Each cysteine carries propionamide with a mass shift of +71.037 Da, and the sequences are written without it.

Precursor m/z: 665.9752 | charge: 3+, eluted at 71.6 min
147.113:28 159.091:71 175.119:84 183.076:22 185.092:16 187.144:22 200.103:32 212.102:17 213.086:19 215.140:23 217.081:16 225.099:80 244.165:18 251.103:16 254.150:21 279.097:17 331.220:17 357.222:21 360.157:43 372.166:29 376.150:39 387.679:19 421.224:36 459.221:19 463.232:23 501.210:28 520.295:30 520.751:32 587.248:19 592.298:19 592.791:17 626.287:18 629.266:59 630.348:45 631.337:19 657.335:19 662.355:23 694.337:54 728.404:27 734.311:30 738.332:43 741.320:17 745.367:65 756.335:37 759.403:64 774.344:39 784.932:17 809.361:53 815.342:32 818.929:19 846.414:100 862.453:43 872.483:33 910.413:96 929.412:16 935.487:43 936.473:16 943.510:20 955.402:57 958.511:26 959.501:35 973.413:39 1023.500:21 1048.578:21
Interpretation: SHFEQWGTLTDCVVM[Oxidation]R
How sure: near certain
Runners-up: none
Molecular formula: C86H130N24O27S2; Precursor error: +3.0 ppm; Share of listed intensity explained: 46%; Bonds covered: 12 of 15; Precursor neutral mass: 1994.904 Da; Stretches of unproven order: S1-H2, G7-T8, V14-M15
Ions assigned: 175.119 (y1), 421.224 (y3), 520.295 (y4), 694.337 (y5), 809.361 (y6), 910.413 (y7), 1023.500 (y8), 225.099 (b2), 372.166 (b3), 501.210 (b4), 629.266 (b5), 815.342 (b6), 973.413 (b8), 357.222 (y3-CH4SO), 745.367 (y6-CH4SO), 846.414 (y7-CH4SO), 959.501 (y8-CH4SO), 955.402 (b8-H2O), 159.091 (W immonium)

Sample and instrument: Source organism: Homo sapiens. Peptides were produced with trypsin as the protease. MS/MS on Q Exactive HF, fragmentation by HCD.